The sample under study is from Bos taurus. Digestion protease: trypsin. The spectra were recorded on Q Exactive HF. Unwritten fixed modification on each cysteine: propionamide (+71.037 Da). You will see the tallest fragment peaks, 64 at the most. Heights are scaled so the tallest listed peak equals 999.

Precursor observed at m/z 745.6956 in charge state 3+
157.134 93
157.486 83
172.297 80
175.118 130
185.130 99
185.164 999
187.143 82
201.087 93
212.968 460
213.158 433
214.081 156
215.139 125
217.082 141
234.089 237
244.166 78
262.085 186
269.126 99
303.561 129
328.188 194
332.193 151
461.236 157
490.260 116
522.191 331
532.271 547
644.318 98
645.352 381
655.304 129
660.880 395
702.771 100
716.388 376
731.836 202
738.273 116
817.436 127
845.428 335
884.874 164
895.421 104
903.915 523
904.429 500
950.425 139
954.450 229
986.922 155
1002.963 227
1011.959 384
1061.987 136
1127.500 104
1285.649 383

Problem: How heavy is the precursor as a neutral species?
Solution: The m/z less the proton mass (1.00728), all multiplied by 3, is 2234.065 Da.

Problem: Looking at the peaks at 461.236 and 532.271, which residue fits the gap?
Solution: A residue mass of 71.037, that of alanine (A), matches the observed gap of 71.035.

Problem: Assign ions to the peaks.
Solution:
- 332.193: y3 +NAK
- 461.236: y4 +E
- 532.271: y5 +A
- 645.352: y6 +I
- 716.388: y7 +A
- 845.428: y8 +E
- 1285.649: y12
- 903.915: y17++
- 954.450: y18++ +T
- 1011.959: y19++ +D
- 213.158: b2 +IV
- 328.188: b3 +D
- 950.425: b9
- 895.421: y17-NH3++
- 1002.963: y19-H2O++
- 185.164: a2
- 187.143: TL-CO internal
- 201.087: EA internal
- 215.139: TL internal
- 217.082: DT internal
- 522.191: PGDHD internal

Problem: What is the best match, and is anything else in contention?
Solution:
* IVDTPGDHDPETLEAIAENAK (near certain, 99%)